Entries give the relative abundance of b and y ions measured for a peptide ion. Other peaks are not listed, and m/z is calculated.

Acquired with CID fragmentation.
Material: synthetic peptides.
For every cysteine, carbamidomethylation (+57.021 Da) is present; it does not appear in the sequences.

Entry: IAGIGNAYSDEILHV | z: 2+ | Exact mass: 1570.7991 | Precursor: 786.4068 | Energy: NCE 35
mz,rel. int.,label
242.150,36,b3
255.145,45,y2
355.234,60,b4
368.229,53,y3
412.255,30,b5
481.313,122,y4
488.243,5,y8++
526.298,55,b6
597.336,78,b7
609.293,22,y11++
610.356,78,y5
665.836,81,y12++
694.346,436,y13++
725.383,129,y6
727.867,999,b14++
729.865,267,y14++
760.399,109,b8
812.415,444,y7
847.431,17,b9
962.458,60,b10
975.478,703,y8
1046.515,234,y9
1091.500,38,b11
1160.558,194,y10
1204.584,42,b12
1217.580,637,y11
1317.668,43,b13
1330.664,35,y12
1387.685,61,y13
1454.727,2,b14

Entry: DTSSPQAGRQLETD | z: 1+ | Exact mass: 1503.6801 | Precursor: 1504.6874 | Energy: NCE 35
mz,rel. int.,label
605.278,7,y5
687.294,4,b7
744.316,4,b8
761.379,4,y6
818.400,14,y7
889.437,17,y8
900.417,36,b9
1017.496,2,y9
1028.476,9,b10
1114.549,64,y10
1141.560,19,b11
1201.581,39,y11
1270.602,130,b12
1288.613,43,y12
1371.650,129,b13
1389.661,999,y13

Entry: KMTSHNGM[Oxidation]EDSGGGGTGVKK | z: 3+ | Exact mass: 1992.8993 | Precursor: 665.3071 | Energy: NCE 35
mz,rel. int.,label
275.208,30,y2
352.208,92,y8++
380.719,85,y9++
424.235,227,y10++
448.222,20,b4
452.194,72,b8++
481.749,171,y11++
574.229,435,b10++
585.281,109,b5
589.367,171,y6
617.745,405,b11++
619.788,18,y13++
646.256,532,b12++
646.388,532,y7
648.298,299,y14++
674.766,50,b13++
703.277,209,b14++
703.410,209,y8
705.320,175,y15++
731.788,131,b15++
760.431,336,y9
810.823,19,b17++
817.365,115,y17++
847.463,590,y10
860.357,999,b18++
867.889,210,y18++
903.381,45,b8
924.404,417,b19++
962.490,143,y11
1032.424,66,b9
1091.533,115,y12
1147.451,26,b10
1295.590,18,y14
1348.526,19,b13

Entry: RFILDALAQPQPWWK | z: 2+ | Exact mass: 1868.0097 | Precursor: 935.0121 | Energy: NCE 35
mz,rel. int.,label
304.177,10,b2
333.192,139,y2
415.250,11,b7++
417.261,55,b3
485.251,23,y7++
519.271,51,y3
530.345,53,b4
563.324,79,b10++
577.311,30,y9++
616.324,486,y4
627.354,28,b11++
645.372,751,b5
670.343,34,y11++
716.409,82,b6
744.383,31,y5
768.920,139,b13++
829.493,294,b7
841.436,620,y6
856.962,77,y14++
861.959,130,b14++
900.530,266,b8
969.494,19,y7
1028.589,999,b9
1040.531,101,y8
1125.641,93,b10
1153.615,72,y9
1224.652,555,y10
1253.700,950,b11
1339.679,64,y11
1350.753,27,b12
1452.763,21,y12
1536.832,263,b13
1565.848,8,y13
1712.916,30,y14
1722.911,127,b14